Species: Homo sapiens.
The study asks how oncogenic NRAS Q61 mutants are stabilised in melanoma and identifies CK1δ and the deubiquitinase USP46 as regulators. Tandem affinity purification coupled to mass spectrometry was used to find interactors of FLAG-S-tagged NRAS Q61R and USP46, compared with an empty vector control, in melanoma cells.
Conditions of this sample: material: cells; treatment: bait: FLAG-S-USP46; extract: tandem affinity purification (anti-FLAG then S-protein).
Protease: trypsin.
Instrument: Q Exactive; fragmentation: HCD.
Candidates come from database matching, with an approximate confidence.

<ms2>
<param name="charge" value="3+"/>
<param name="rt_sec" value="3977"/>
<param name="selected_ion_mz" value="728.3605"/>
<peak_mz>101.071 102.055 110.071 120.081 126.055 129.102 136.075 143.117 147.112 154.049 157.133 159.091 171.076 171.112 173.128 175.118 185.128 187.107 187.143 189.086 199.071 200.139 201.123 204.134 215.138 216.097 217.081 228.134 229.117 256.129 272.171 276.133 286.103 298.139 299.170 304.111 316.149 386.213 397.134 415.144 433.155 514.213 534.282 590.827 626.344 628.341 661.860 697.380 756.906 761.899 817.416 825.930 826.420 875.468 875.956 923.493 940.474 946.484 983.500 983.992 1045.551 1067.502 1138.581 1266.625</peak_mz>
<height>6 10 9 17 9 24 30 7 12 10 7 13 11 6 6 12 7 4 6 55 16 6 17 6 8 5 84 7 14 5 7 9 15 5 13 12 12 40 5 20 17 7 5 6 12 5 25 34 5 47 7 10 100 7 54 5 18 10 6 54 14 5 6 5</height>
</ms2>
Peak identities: 175.118 is y1 +R; 272.171 is y2 +P; 386.213 is y3 +N; 534.282 is y9²⁺; 590.827 is y10²⁺ +I; 626.344 is y11²⁺ +A; 661.860 is y12²⁺ +A; 697.380 is y13²⁺ +A; 761.899 is y14²⁺ +E; 826.420 is y15²⁺ +E; 875.956 is y16²⁺ +V; 940.474 is y17²⁺ +E; 983.992 is y18²⁺ +S; 217.081 is b2 +SE; 304.111 is b3 +S; 433.155 is b4 +E; 817.416 is y15-H2O²⁺; 199.071 is b2-H2O; 286.103 is b3-H2O; 415.144 is b4-H2O; 514.213 is b5-H2O; 189.086 is a2; 157.133 is AI-CO internal; 185.128 is AI internal; 201.123 is EV-CO internal; 229.117 is EV internal; 298.139 is SEV-H2O internal; 316.149 is SEV internal; 102.055 is immonium E
Assignment: SESEVEEAAAIIAQ[Deamidated]RPDNPR
Conf.: 90%
Alternative assignments: none close
Mods: deamidation on Q14
Theoretical neutral mass: 2182.0502 Da
Precursor error: +4.3 ppm
Explained intensity: 70%
Bonds covered: 13 of 19
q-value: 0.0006
Protein match: Drebrin (DBN1, Q16643)
Location: 272-291
Taxon: Homo sapiens
Observed mass: 2182.060 Da